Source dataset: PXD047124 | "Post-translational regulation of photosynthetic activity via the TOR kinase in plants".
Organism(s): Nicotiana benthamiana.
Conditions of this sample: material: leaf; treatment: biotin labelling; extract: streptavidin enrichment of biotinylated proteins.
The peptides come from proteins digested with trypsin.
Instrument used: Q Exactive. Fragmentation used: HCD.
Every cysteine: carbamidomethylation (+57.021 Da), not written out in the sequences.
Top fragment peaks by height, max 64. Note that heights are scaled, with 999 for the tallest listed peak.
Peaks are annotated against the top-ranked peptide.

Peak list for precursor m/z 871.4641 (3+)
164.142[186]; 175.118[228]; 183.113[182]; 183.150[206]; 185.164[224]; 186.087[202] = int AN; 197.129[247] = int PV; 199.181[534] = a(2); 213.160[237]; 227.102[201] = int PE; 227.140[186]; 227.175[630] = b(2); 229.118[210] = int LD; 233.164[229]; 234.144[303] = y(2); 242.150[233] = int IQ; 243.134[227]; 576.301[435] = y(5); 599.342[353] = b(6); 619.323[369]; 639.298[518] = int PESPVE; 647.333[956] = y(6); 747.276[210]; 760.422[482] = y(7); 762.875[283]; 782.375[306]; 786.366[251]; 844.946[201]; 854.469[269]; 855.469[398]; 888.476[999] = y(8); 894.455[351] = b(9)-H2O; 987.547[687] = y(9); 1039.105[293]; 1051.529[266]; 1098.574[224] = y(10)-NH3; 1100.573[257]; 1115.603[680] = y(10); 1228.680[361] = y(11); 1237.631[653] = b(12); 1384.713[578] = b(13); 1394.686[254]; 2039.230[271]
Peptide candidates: {"ILLDGSPESPVEFIQVQIANVESK": "90%"}
Chemical formula: C117H190N28O39; Precursor mass error: -1.5 ppm; Matched intensity: 64%; Bonds covered: 11 of 23; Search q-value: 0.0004; Stretches of unproven order: L3-S6, P7-E12, N20-E22, S23-K24